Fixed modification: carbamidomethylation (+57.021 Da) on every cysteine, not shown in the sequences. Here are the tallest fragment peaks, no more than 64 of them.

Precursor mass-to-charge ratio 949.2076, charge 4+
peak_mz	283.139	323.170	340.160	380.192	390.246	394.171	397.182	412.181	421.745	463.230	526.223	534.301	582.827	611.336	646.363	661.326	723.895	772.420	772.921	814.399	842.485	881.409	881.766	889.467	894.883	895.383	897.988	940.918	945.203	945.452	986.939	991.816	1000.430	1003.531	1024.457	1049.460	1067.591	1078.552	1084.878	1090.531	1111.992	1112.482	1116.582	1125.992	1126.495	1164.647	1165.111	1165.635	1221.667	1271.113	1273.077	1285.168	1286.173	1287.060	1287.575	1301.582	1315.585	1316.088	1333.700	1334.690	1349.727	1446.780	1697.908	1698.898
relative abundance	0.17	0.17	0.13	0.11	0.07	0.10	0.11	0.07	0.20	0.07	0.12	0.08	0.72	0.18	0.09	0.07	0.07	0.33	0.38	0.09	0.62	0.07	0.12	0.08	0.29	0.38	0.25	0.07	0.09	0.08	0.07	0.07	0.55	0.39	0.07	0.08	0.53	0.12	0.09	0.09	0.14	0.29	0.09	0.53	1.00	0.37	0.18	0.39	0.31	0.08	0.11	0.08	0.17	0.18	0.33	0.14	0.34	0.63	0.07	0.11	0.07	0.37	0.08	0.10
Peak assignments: 390.25 -> y3 +SKR, 646.36 -> y5 +QQ, 842.49 -> y7 +PV, 421.75 -> y7^2, 1067.59 -> y9 +PQ, 534.30 -> y9^2, 1164.65 -> y10 +P, 582.83 -> y10^2, 1221.67 -> y11 +G, 611.34 -> y11^2, 1349.73 -> y12 +Q, 1446.78 -> y13 +P, 723.90 -> y13^2, 772.42 -> y14^2 +P, 1697.91 -> y16 +PG, 897.99 -> y17^2 +P, 1003.53 -> y20^2 +PGG, 1285.17 -> y26^2, 1333.70 -> y27^2 +P, 889.47 -> y27^3, 283.14 -> int. GPQ, 323.17 -> int. PPQ, 340.16 -> int. PQN, 380.19 -> int. GPPQ, 397.18 -> int. GPQN, 463.23 -> int. PGGPPG, 772.92 -> y14^2+i, 1698.90 -> y16+i
Leading candidate: S[Phospho]GPQNPQAGPGGPPSGPPQPGGPPGPPQGPPQPVQQSKR
Probability correct: 55%
Could also be: SGPQNPQAGPGGPPS[Phospho]GPPQPGGPPGPPQGPPQPVQQSKR (30%)
Source protein: Synaptobrevin (P47194)

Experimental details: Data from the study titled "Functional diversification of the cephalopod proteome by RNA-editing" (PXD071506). The study covers Homo sapiens and Doryteuthis pealeii. Multi-protease digestion for abundance proteomics, phosphopeptide enrichment, and solvent-shift protein stability assays; LC-MS/MS on an Orbitrap Exploris 480. The peptides result from digestion with trypsin. Which instrument and fragmentation? Orbitrap Exploris 480 and HCD.